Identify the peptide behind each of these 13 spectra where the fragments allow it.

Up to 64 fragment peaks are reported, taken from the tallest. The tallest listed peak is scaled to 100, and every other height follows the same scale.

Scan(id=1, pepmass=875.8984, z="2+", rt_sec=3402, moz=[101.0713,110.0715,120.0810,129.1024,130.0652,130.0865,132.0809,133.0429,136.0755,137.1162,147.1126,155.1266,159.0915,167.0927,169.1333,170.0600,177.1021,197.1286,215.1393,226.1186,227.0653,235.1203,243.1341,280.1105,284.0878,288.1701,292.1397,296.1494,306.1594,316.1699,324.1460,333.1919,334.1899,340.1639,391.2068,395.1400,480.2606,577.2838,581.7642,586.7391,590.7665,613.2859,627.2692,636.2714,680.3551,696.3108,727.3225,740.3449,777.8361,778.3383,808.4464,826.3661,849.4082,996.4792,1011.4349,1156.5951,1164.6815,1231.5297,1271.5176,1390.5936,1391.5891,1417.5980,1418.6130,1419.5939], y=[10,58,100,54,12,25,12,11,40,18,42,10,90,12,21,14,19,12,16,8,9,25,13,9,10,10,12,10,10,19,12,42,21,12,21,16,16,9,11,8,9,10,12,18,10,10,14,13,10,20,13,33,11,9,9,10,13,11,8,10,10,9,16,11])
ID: no confident match
Measured neutral mass: 1749.782 Da

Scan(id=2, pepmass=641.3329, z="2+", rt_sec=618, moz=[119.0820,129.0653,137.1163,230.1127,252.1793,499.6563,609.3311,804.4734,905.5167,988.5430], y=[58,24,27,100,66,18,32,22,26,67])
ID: TQM[Oxidation]TSAVR[Label:13C(6)15N(4)]EPK[Label:13C(6)15N(2)]
Conf.: 0.90
Modifications: oxidation on M3, a heavy SILAC label on R8 and a heavy SILAC label on K11
Measured neutral mass: 1280.651 Da
Order not fixed by the main ion series: T1-Q2, S5-E9, P10-K11
Assignments: 230.1127 -> b2, 252.1793 -> y2, 609.3311 -> p-CH4SO(2+), 137.1163 -> y1-H2O, 905.5167 -> y8, 804.4734 -> y7

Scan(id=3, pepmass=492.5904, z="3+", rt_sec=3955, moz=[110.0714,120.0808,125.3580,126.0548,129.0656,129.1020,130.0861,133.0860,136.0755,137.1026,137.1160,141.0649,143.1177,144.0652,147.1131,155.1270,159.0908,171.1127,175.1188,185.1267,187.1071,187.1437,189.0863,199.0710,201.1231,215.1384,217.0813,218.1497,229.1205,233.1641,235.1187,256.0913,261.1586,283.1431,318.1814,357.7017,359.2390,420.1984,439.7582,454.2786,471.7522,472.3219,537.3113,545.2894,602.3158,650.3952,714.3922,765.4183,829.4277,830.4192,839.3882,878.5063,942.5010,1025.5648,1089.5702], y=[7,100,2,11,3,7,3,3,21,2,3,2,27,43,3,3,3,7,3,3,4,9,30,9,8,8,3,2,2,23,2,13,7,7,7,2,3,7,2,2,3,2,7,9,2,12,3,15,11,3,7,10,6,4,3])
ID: DTGIFLDLM[Oxidation]H[Carbamidomethyl]LK
Conf.: 0.75
Measured neutral mass: 1474.749 Da
Assignments: 120.0808 -> F immonium, 189.0863 -> a2, 143.1177 -> internal GI-CO, 233.1641 -> internal IF-CO, 765.4183 -> y6-CH4SO, 256.0913 -> b3-H2O, 650.3952 -> y5-CH4SO, 829.4277 -> y6, 878.5063 -> y7-CH4SO, 199.0710 -> b2-H2O, 545.2894 -> y8(2+), 318.1814 -> internal GIF, 129.1020 -> y1-H2O, 171.1127 -> internal GI, 537.3113 -> y4-CH4SO, 110.0714 -> H immonium, 261.1586 -> internal IF, 942.5010 -> y7, 147.1131 -> y1, 217.0813 -> b2, 471.7522 -> y7(2+), 714.3922 -> y5, 130.0861 -> y1-NH3, 1089.5702 -> y8, 439.7582 -> y7-CH4SO(2+), 454.2786 -> y3, 357.7017 -> y5(2+)

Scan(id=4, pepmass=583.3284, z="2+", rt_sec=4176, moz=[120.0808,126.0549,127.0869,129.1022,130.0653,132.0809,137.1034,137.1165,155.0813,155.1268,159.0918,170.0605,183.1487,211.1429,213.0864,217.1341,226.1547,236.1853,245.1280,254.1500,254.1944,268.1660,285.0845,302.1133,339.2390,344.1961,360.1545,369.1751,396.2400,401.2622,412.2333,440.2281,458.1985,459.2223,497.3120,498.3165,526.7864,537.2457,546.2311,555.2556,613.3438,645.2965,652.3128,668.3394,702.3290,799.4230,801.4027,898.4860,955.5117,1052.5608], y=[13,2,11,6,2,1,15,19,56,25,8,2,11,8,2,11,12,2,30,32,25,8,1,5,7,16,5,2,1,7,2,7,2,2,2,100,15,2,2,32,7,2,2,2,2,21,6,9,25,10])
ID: IPGVWDPFVK[Label:13C(6)15N(2)]
Conf.: 0.99
Modifications: a heavy SILAC label on K10
Measured neutral mass: 1164.642 Da
Order not fixed by the main ion series: none
Assignments: 498.3165 -> y4, 155.0813 -> internal PG, 555.2556 -> internal PGVWD, 254.1500 -> internal PGV, 245.1280 -> internal PF, 254.1944 -> y2, 155.1268 -> y1, 955.5117 -> y8, 799.4230 -> y6, 137.1165 -> y1-H2O, 344.1961 -> internal PFV, 526.7864 -> y9(2+), 120.0808 -> F immonium, 217.1341 -> internal PF-CO, 183.1487 -> a2, 127.0869 -> internal PG-CO, 1052.5608 -> y9, 898.4860 -> y7, 268.1660 -> b3, 211.1429 -> b2, 159.0918 -> W immonium, 613.3438 -> y5, 440.2281 -> internal PGVW, 401.2622 -> y3, 360.1545 -> internal DPF, 302.1133 -> internal WD, 668.3394 -> b6, 236.1853 -> y2-H2O, 213.0864 -> internal DP, 546.2311 -> internal WDPF, 459.2223 -> internal DPFV, 652.3128 -> internal PGVWDP

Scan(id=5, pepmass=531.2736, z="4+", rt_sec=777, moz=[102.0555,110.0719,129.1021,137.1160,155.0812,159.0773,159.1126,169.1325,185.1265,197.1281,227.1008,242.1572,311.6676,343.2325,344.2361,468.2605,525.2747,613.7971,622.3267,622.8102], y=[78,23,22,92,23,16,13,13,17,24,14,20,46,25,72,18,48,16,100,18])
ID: K[Label:13C(6)15N(2)]PVEEK[Label:13C(6)15N(2)]SEEGNVSAPGPESK[Label:13C(6)15N(2)]
Conf.: 0.60
Measured neutral mass: 2121.065 Da
Assignments: 622.3267 -> y6, 137.1160 -> y1-H2O, 102.0555 -> E immonium, 525.2747 -> y5, 311.6676 -> y6(2+), 242.1572 -> y2, 613.7971 -> b11-NH3(2+)

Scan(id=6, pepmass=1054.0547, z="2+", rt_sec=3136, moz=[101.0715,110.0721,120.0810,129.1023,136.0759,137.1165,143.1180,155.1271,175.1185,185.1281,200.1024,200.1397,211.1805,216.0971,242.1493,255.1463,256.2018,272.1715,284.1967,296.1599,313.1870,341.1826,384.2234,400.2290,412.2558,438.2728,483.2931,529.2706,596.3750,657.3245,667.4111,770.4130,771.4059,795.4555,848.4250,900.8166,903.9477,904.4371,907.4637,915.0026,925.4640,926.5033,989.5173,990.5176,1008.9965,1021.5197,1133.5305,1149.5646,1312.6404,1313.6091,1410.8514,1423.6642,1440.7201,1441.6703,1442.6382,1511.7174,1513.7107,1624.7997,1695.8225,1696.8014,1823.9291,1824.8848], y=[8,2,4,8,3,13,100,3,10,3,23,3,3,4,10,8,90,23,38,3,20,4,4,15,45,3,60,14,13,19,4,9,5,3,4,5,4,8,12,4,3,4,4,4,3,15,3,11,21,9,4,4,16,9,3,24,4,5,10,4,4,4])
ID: [Carbamidomethyl]-LLQALAQYQNHLQEQPR
Conf.: 0.75
Measured neutral mass: 2106.095 Da
Assignments: 143.1180 -> a1, 256.2018 -> a2, 483.2931 -> b4, 412.2558 -> b3, 284.1967 -> b2, 1511.7174 -> y12, 200.1024 -> internal QA, 272.1715 -> y2, 1312.6404 -> y10, 313.1870 -> internal LQA, 657.3245 -> y5, 1440.7201 -> y11, 400.2290 -> y3, 1021.5197 -> y8, 529.2706 -> y4, 596.3750 -> b5, 907.4637 -> y7, 1149.5646 -> y9, 1695.8225 -> y14, 175.1185 -> y1, 242.1493 -> internal LQ, 770.4130 -> y6, 101.0715 -> Q immonium, 255.1463 -> y2-NH3, 1624.7997 -> y13, 1823.9291 -> y15, 667.4111 -> b6, 848.4250 -> y14(2+), 384.2234 -> internal QALA, 903.9477 -> y15-NH3(2+), 1423.6642 -> y11-NH3, 136.0759 -> Y immonium, 185.1281 -> internal AL, 110.0721 -> H immonium

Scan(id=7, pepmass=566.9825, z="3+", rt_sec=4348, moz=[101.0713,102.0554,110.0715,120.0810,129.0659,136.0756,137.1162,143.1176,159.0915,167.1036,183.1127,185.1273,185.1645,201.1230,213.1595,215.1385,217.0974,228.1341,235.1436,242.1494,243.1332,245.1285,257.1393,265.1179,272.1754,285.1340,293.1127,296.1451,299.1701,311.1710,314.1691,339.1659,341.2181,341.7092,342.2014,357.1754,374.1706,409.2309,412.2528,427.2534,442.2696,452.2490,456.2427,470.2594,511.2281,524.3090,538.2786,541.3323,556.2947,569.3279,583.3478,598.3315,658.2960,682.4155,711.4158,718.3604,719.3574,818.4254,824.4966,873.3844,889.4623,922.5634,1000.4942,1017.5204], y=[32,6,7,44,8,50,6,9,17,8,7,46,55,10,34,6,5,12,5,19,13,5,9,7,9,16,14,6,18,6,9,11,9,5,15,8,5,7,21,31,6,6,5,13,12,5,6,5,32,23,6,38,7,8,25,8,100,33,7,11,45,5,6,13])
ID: VLEVGALQAVYELER[Label:13C(6)15N(4)]
Conf.: 0.99
Modifications: a heavy SILAC label on R15
Measured neutral mass: 1697.926 Da
Order not fixed by the main ion series: V1-L2, V4-A6
Assignments: 719.3574 -> y5, 185.1645 -> a2, 136.0756 -> Y immonium, 185.1273 -> y1, 889.4623 -> y7, 213.1595 -> b2, 818.4254 -> y6, 556.2947 -> y4, 101.0713 -> Q immonium, 427.2534 -> y3, 569.3279 -> b6, 412.2528 -> internal LQAV, 242.1494 -> internal LQ, 299.1701 -> internal QAV, 342.2014 -> b3, 293.1127 -> internal YE, 243.1332 -> internal LE, 1017.5204 -> y8, 228.1341 -> internal VGA, 314.1691 -> y2, 341.2181 -> internal VGAL, 357.1754 -> internal EVGA, 129.0659 -> internal GA, 682.4155 -> b7, 265.1179 -> internal YE-CO, 1000.4942 -> y8-NH3, 102.0554 -> E immonium, 215.1385 -> internal LE-CO, 541.3323 -> a6

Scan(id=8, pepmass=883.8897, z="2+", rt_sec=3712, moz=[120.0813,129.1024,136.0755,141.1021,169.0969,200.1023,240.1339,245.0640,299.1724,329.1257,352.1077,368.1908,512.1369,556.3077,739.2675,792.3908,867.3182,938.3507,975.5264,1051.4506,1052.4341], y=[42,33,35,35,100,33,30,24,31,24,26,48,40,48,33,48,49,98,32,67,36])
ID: C[Pyro-carbamidomethyl]HAC[Carbamidomethyl]LNQALC[Carbamidomethyl]PAAQGL
Conf.: 0.40
Measured neutral mass: 1765.765 Da
Assignments: 938.3507 -> b8, 1051.4506 -> b9, 867.3182 -> b7, 556.3077 -> y6, 368.1908 -> internal PAAQ, 512.1369 -> b4, 739.2675 -> b6, 299.1724 -> y3-H2O, 240.1339 -> internal PAA, 352.1077 -> b3, 329.1257 -> internal C[Carbamidomethyl]PA

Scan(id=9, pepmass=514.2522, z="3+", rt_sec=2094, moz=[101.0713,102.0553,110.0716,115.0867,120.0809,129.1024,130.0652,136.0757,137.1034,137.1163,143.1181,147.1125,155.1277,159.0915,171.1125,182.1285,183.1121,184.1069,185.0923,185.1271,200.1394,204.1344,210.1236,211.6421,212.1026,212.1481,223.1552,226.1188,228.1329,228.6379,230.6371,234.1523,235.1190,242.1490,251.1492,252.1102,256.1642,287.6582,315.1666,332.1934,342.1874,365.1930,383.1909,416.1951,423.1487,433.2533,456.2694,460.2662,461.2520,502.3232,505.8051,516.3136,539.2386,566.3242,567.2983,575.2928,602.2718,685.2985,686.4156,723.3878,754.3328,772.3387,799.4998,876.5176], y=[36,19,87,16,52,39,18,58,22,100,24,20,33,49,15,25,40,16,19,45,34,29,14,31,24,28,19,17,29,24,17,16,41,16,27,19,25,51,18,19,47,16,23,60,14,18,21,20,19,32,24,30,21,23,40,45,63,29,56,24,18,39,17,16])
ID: QVLHNLSM[Oxidation]WC[Carbamidomethyl]AR[Label:13C(6)15N(4)]
Conf.: 0.65
Measured neutral mass: 1539.735 Da
Assignments: 110.0716 -> H immonium, 602.2718 -> y4, 416.1951 -> y3, 287.6582 -> b5-H2O(2+), 159.0915 -> W immonium, 575.2928 -> b5-NH3, 185.1271 -> y1, 772.3387 -> y6-CH4SO, 101.0713 -> a1, 200.1394 -> a2, 228.1329 -> b2, 256.1642 -> y2, 460.2662 -> b4-H2O, 461.2520 -> b4-NH3, 315.1666 -> internal NLS, 230.6371 -> b4-H2O(2+), 365.1930 -> internal LHN, 210.1236 -> b2-H2O

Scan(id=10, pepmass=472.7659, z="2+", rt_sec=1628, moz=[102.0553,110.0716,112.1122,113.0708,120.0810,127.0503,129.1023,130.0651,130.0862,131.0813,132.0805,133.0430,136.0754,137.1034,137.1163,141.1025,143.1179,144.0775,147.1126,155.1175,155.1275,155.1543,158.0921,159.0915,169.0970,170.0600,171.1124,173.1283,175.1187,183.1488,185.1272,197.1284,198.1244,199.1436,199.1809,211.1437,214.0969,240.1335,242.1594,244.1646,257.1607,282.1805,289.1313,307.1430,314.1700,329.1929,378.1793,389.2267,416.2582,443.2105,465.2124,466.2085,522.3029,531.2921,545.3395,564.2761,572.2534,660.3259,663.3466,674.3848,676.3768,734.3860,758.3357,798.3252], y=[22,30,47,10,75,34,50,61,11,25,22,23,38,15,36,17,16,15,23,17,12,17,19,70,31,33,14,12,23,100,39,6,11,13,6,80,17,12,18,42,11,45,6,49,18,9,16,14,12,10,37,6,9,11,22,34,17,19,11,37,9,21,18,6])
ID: [Delta:H(2)C(2)]-LAAVVSAC[Carbamidomethyl]K
Conf.: 0.85
Modifications: an acetaldehyde adduct on the N-terminus and carbamidomethylation on C8
Measured neutral mass: 943.517 Da
Order not fixed by the main ion series: L1-A2
Assignments: 183.1488 -> a2, 211.1437 -> b2, 129.1023 -> y1-H2O, 307.1430 -> y2, 112.1122 -> a1, 282.1805 -> b3, 465.2124 -> y4, 564.2761 -> y5, 147.1126 -> y1, 133.0430 -> C(cam) immonium, 734.3860 -> y7, 378.1793 -> y3, 130.0862 -> y1-NH3, 663.3466 -> y6, 289.1313 -> y2-H2O

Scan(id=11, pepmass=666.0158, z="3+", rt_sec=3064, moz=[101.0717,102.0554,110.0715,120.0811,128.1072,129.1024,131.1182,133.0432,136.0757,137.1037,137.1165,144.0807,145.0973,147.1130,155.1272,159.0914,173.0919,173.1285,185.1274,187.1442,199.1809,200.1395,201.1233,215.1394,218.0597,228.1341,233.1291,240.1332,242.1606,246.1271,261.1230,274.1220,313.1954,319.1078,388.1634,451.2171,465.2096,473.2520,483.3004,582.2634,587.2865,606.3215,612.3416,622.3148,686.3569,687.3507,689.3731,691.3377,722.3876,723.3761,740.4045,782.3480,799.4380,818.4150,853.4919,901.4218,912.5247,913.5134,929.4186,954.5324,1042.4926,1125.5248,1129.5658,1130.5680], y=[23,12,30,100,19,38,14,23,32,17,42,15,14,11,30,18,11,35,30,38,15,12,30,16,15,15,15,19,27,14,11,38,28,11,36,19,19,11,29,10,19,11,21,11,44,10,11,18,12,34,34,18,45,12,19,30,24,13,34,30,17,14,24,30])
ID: ATGR[Label:13C(6)15N(4)]PEC[Carbamidomethyl]FLTIQEGLASK[Label:13C(6)15N(2)]
Conf.: 0.99
Modifications: a heavy SILAC label on R4, carbamidomethylation on C7 and a heavy SILAC label on K18
Measured neutral mass: 1995.026 Da
Order not fixed by the main ion series: A1-T2, G3-E6, G14-L15
Assignments: 120.0811 -> F immonium, 137.1165 -> y1-H2O, 740.4045 -> y7, 723.3761 -> y7-NH3, 929.4186 -> b8, 901.4218 -> a8, 155.1272 -> y1, 954.5324 -> y9, 483.3004 -> y5, 313.1954 -> y3, 242.1606 -> y2, 101.0717 -> Q immonium, 133.0432 -> C(cam) immonium, 612.3416 -> y6, 465.2096 -> b8(2+), 853.4919 -> y8, 782.3480 -> b7, 1042.4926 -> b9, 1125.5248 -> b10-H2O, 145.0973 -> a2, 722.3876 -> y7-H2O, 102.0554 -> E immonium, 173.0919 -> b2, 622.3148 -> b6

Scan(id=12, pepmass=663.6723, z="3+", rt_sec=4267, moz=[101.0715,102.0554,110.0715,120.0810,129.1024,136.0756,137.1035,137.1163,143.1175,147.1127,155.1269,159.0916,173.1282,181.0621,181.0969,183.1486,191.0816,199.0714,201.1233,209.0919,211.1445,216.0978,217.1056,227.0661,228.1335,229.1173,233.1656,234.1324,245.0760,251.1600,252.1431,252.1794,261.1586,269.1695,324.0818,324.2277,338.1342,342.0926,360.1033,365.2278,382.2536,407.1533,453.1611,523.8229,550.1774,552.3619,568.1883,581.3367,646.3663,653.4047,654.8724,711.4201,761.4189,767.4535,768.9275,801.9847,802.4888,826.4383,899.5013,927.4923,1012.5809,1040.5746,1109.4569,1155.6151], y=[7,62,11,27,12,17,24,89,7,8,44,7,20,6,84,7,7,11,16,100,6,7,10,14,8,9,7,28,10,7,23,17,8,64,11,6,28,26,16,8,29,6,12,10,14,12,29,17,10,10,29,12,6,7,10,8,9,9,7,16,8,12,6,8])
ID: QPEDDLFDRLNTGILNK as its M+1 isotope
Conf.: 0.15
Next best: QPEDDLFDRLNTGILN[Deamidated]K [0.10]; QPEDDLFDRLN[Deamidated]TGILNK [0.10]; Q[Deamidated]PEDDLFDRLNTGILNK [0.05]
Measured neutral mass: 1987.995 Da (M+1 peak)
Assignments for the leading candidate: 209.0919 -> b2-NH3, 102.0554 -> E immonium, 568.1883 -> b5-NH3, 338.1342 -> b3-NH3, 120.0810 -> F immonium, 129.1024 -> y1-H2O, 453.1611 -> b4-NH3, 261.1586 -> y2, 147.1127 -> y1, 101.0715 -> a1

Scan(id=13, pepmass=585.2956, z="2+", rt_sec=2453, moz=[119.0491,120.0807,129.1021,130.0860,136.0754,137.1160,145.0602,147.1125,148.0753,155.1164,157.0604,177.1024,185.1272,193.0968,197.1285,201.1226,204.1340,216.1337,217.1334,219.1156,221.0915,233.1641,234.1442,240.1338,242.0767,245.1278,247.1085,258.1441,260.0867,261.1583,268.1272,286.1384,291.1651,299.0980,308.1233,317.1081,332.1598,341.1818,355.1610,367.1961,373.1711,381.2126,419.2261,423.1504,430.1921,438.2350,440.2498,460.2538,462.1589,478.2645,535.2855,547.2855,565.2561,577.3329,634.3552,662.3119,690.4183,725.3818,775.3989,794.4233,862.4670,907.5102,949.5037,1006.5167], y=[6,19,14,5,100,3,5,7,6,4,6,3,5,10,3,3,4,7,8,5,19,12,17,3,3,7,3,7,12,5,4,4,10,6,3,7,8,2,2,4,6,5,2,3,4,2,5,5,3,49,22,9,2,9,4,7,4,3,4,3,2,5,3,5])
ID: YGSD[Carbamidomethyl]IVPFSK
Conf.: 0.75
Measured neutral mass: 1168.577 Da
Assignments: 136.0754 -> Y immonium, 478.2645 -> y4, 221.0915 -> b2, 120.0807 -> F immonium, 234.1442 -> y2, 129.1021 -> y1-H2O, 260.0867 -> internal SD[Carbamidomethyl], 193.0968 -> a2, 577.3329 -> y5, 217.1334 -> internal PF-CO, 332.1598 -> internal PFS, 245.1278 -> internal PF, 216.1337 -> y2-H2O, 147.1125 -> y1, 317.1081 -> internal GSD[Carbamidomethyl], 258.1441 -> internal D[Carbamidomethyl]I-CO, 299.0980 -> internal GSD[Carbamidomethyl]-H2O, 373.1711 -> internal SD[Carbamidomethyl]I, 1006.5167 -> y9, 381.2126 -> y3, 145.0602 -> internal GS, 130.0860 -> y1-NH3, 460.2538 -> y4-H2O, 286.1384 -> internal D[Carbamidomethyl]I, 430.1921 -> internal GSD[Carbamidomethyl]I, 690.4183 -> y6, 242.0767 -> internal SD[Carbamidomethyl]-H2O, 197.1285 -> internal VP, 308.1233 -> b3, 462.1589 -> b4-H2O, 949.5037 -> y8, 862.4670 -> y7, 355.1610 -> internal SD[Carbamidomethyl]I-H2O

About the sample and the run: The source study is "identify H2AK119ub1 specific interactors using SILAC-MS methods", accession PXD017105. The sample analysed here came from Homo sapiens. Sample details: strain: HEK293T; material: nuclear extract pull-down; extract: mononucleosome pull-down, in-gel digest; bait: H2AK119ub1 mononucleosome and unmodified H2A mononucleosome mixed. The peptides result from digestion with trypsin. Instrument: Q Exactive (fragmentation by HCD).